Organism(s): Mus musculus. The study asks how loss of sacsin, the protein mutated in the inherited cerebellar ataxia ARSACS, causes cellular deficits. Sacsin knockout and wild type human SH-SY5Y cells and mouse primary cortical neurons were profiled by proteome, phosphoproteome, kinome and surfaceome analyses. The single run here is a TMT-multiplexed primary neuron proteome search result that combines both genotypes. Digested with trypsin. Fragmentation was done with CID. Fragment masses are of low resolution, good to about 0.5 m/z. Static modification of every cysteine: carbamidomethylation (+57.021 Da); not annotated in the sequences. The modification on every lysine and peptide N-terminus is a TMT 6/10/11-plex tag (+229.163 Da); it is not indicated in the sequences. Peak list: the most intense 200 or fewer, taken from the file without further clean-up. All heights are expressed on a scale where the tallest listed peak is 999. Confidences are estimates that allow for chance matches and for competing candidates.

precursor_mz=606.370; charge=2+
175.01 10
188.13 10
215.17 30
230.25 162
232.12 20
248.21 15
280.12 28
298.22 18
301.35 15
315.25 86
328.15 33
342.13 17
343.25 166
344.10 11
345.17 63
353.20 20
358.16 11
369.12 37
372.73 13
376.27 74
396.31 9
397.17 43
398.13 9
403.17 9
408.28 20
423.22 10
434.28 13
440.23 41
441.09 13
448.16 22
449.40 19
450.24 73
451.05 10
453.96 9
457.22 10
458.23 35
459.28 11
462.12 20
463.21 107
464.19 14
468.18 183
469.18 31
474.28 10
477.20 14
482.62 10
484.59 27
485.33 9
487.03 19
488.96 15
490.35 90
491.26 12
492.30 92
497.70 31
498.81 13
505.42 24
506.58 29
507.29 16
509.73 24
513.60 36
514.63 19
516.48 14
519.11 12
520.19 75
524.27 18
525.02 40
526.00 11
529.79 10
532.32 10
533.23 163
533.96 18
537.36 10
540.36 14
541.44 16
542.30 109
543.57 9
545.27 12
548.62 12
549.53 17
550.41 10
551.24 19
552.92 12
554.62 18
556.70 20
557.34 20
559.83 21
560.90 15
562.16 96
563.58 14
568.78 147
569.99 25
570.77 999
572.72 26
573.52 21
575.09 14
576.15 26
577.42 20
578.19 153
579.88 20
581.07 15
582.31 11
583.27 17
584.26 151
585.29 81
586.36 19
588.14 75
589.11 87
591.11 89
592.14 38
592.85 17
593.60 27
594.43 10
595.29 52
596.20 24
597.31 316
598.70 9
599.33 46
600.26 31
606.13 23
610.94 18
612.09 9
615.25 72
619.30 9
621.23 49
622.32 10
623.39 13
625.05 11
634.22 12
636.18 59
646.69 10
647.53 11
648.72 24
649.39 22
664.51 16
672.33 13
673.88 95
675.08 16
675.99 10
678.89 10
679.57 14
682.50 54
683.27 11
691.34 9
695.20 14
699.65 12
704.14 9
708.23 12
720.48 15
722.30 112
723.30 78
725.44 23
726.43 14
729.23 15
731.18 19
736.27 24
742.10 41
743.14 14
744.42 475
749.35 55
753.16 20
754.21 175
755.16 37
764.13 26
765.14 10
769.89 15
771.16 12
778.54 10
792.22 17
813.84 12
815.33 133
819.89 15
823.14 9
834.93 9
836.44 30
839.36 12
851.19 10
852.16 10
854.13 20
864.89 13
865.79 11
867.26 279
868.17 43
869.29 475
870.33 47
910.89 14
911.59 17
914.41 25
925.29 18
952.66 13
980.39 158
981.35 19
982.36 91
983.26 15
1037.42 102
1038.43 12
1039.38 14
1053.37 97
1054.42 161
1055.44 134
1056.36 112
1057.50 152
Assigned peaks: 345.17: y3, 462.12: a2, 591.11: b3, 592.14: b3 isotope, 597.31: precursor-H2O^2+, 621.23: y5, 622.32: y5 isotope, 722.30: y6, 736.27: b4-H2O, 754.21: b4, 755.16: b4 isotope, 867.26: b5, 868.17: b5 isotope, 869.29: y7, 870.33: y7 isotope, 980.39: b6, 981.35: b6 isotope, 1037.42: b7, 1038.43: b7 isotope
Candidate sequences: {"IFTYLIGR": 0.99}
PTMs: only the fixed ones
Chemical formula: C56[13C]4H95N12[15N]O13
Matched intensity: 22%
Bonds covered: 7 of 7
Source protein: Voltage-dependent calcium channel subunit alpha-2/delta-3 (Cacna2d3, Q9Z1L5)
Observed mass: 1210.725 Da